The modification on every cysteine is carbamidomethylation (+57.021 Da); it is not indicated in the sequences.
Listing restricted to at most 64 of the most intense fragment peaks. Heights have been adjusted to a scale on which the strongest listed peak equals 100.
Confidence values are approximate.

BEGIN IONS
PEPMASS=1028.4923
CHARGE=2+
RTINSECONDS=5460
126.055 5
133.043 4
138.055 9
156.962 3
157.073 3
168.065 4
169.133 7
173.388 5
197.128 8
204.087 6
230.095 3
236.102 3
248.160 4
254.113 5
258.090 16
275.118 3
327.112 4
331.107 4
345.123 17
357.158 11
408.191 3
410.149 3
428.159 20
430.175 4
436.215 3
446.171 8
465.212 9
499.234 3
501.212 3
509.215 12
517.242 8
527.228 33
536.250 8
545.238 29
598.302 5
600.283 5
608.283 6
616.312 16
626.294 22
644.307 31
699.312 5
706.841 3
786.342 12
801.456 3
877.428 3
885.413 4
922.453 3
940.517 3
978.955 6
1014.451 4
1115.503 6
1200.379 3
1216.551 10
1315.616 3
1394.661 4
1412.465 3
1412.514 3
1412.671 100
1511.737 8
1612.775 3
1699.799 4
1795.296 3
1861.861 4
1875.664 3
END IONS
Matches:
1. VPCSTVPVTTEVSYAGCTK: almost certain
Mods: only the fixed ones; Formula: C87H142N22O31S2; Calculated monoisotopic mass: 2054.9653 Da; Mass error: +2.3 ppm; Intensity explained: 74%; Bond coverage: 17 of 18; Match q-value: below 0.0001; Precursor neutral mass: 2054.970 Da
Fragment assignments:
248.160: y2
408.191: y3
465.212: y4
536.250: y5
699.312: y6
786.342: y7
885.413: y8
1014.451: y9
1115.503: y10
1216.551: y11
1315.616: y12
1412.671: y13
706.841: y13++
1511.737: y14
1612.775: y15
978.955: y18++
197.128: b2
357.158: b3
545.238: b5
644.307: b6
1394.661: y13-H2O
527.228: b5-H2O
626.294: b6-H2O
169.133: a2
517.242: a5
616.312: a6
230.095: internal-PC-CO
258.090: internal-PC
327.112: internal-PCS-H2O
345.123: internal-PCS
446.171: internal-PCST
133.043: Imm-C(cam)

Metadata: Conditions of this sample: organism: human gut microbiota; material: fecal microbes (stool). Enzyme: trypsin. Which instrument and fragmentation? Orbitrap Fusion and HCD.